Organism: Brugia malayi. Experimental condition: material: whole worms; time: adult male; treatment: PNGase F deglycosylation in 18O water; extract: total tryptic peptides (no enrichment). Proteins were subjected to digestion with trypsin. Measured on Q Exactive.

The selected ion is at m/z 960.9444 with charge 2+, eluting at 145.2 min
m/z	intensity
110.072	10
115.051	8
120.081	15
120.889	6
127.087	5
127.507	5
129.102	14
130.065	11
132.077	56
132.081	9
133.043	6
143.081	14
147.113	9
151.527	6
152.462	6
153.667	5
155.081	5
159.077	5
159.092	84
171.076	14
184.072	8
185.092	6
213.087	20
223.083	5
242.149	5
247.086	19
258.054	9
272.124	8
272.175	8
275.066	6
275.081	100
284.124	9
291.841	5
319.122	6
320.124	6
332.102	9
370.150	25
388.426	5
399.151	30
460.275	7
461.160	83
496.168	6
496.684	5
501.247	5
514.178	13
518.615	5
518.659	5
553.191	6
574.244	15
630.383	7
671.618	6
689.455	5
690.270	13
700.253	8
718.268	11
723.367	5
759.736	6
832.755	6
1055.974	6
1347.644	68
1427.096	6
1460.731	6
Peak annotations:
ion	m/z
y1 +K	147.113
y4 +AEI	460.275
y6 +VA	630.383
y13	1347.644
y14 +I	1460.731
b2 +NC[Carbamidomethyl]	275.081
b3 +W	461.160
b4 +I	574.244
y1-H2O	129.102
b2-NH3	258.054
a2	247.086
AA internal	143.081
PD-CO internal	185.092
PD internal	213.087
VAA internal	242.149
AAE internal	272.124
PDA internal	284.124
DGF internal	320.124
PDAD internal	399.151
PDADD internal	514.178
Imm-F	120.081
Imm-C(cam)	133.043
Imm-W	159.092
Top hit: NC[Carbamidomethyl]WIPDADDGFVAAEIK
Reliability: strong
Other candidates: none in contention
Precursor error: +1.0 ppm
Explained intensity: 62%
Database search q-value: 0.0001
From protein: BMA-MYO-3 (Bma-myo-3, A0A1P6BIP7)
Protein's organism: Brugia malayi
Measured neutral mass: 1919.874 Da
Residues the ladder does not order: N1-C2, P5-F11, V12-A13, A14-I16